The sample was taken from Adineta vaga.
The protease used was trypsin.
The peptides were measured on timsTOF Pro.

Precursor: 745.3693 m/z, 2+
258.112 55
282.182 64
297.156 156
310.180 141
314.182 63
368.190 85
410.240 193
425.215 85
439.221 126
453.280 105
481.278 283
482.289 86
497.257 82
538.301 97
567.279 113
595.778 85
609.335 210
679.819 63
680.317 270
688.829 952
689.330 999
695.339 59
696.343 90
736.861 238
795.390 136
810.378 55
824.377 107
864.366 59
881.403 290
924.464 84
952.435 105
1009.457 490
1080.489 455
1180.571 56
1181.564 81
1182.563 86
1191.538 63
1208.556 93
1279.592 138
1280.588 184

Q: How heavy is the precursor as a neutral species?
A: 1488.724 Da. Working: subtract the proton mass 1.00728 from the m/z, then multiply by 2.

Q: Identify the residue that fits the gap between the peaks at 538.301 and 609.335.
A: The interval measures 71.034 and matches alanine (A), residue mass 71.037.

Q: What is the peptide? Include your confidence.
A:
  IPAQAGAGEQQEYK - 0.99

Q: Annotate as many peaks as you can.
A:
282.182 b3+
297.156 int(PAQ)
310.180 y2+
410.240 b4+
425.215 int(PAQAG)
439.221 y3+
453.280 a5+
481.278 b5+
538.301 b6+
567.279 y4+
595.778 y11-H2O++
609.335 b7+
679.819 y13-H2O++
680.317 y13-NH3++
688.829 y13++
689.330 y13++ M+1
695.339 y5+
736.861 prec-NH3++
795.390 b9+
824.377 y6+
864.366 y7-NH3+
881.403 y7+
952.435 y8+
1009.457 y9+
1080.489 y10+
1180.571 b12+
1181.564 b12+ M+1
1182.563 b12+ M+2
1191.538 y11-NH3+
1208.556 y11+
1279.592 y12+
1280.588 y12+ M+1

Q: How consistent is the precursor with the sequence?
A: Theory gives m/z 745.3677; the error is then +2.1 ppm.